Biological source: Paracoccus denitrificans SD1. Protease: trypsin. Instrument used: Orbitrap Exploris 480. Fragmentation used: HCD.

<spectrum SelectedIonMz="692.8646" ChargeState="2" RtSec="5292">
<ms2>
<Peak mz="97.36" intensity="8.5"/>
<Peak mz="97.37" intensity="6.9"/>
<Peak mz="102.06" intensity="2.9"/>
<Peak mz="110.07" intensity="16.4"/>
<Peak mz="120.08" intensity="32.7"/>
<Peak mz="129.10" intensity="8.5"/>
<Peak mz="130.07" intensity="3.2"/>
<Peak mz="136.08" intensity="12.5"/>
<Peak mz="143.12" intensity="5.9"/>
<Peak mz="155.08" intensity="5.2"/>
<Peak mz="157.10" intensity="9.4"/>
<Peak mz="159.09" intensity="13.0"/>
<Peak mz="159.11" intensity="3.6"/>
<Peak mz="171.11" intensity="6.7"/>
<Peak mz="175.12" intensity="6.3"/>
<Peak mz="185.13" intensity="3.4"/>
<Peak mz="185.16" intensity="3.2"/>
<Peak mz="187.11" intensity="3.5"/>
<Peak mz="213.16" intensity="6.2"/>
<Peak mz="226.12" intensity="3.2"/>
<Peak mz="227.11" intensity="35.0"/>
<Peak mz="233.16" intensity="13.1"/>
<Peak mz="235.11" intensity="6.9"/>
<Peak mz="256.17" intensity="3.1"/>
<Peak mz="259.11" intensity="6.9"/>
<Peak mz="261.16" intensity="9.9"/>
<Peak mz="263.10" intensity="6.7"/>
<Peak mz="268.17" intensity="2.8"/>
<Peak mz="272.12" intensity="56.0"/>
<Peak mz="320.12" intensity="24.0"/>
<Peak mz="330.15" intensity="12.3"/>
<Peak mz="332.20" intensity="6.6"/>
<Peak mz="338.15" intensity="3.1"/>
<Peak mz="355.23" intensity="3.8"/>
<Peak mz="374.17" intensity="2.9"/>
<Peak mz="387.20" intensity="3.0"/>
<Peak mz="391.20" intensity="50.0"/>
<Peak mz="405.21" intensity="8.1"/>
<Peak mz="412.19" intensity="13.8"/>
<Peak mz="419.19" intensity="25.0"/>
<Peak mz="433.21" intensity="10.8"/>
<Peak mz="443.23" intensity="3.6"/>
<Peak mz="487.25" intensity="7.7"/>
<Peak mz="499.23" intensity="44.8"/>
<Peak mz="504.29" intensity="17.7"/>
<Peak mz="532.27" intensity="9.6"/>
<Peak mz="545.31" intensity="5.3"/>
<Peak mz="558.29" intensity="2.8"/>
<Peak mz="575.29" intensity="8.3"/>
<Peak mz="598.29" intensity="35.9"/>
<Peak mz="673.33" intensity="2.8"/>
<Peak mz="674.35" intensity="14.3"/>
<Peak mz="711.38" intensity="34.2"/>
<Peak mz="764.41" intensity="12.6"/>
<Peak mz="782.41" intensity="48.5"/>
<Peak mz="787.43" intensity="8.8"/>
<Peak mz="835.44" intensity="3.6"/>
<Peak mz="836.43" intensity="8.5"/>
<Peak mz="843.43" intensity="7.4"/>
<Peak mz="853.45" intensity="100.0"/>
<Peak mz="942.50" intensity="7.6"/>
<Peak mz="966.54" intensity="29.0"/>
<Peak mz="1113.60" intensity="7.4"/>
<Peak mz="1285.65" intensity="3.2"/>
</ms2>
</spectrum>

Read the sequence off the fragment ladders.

Taking the precursor at m/z 692.8646 with its charge of 2+, we get a neutral mass of 1383.715 Da.

y series from the C-terminal end, starting value H2O + H+ (19.018):
y2 227.11: +208.09 = a gap that fits A + H (order open)
y4 412.19: +185.08 = a gap that fits A + N, or G + Q (order open)
y5 499.23: +87.04 = S
y6 598.29: +99.06 = V
y7 711.38: +113.09 = L/I
y8 782.41: +71.03 = A
y9 853.45: +71.04 = A
y10 966.54: +113.09 = L/I
y11 1113.60: +147.06 = F
y13 1285.65: +172.05 = a gap that fits D + G (order open)
The whole peptide (MH+) lies 99.07 above the last y ion, matching V

Take a proton (1.007) as the start and read the b series from the N-terminus:
b 157.10: +156.09 = a gap that fits R, or G + V (order open)
b 272.12: +115.02 = D
b 419.19: +147.07 = F
b 532.27: +113.08 = L/I
b 674.35: +142.08 = perhaps A + A
b 787.43: +113.08 = L/I

The complement of y 1285.65 lies 57.02 from b 157.10: G

Partial sequence: VGDFLAALVS<gap 185.08><gap 208.09>. Each L may be isoleucine.

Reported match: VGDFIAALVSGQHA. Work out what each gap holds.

185.08 Da is GQ, whose residues add up to 185.080.
208.09 Da is HA, whose residues add up to 208.096.
Its calculated mass is 1383.715 Da, and the precursor gives 1383.715.

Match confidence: firm
Peak labels: 853.45 (y9), 272.12 (b3), 391.20 (a4), 782.41 (y8), 499.23 (y5), 598.29 (y6), 227.11 (y2), 711.38 (y7), 120.08 (immonium F), 966.54 (y10), 419.19 (b4), 320.12 (GDF internal), 110.07 (immonium H), 674.35 (b7), 412.19 (y4), 233.16 (FI-28 internal), 764.41 (y8-18), 433.21 (GDFI internal), 261.16 (FI internal), 532.27 (b5), 157.10 (b2), 787.43 (b8), 129.10 (a2), 836.43 (y9-17), 1113.60 (y11), 235.11 (DF-28 internal), 263.10 (DF internal), 332.20 (FIA internal), 213.16 (LV internal), 355.23 (AALV internal), 835.44 (y9-18), 159.11 (VS-28 internal), 187.11 (VS internal), 185.13 (IA internal), 1285.65 (y13), 185.16 (LV-28 internal), 338.15 (y3-17), 256.17 (IAA internal)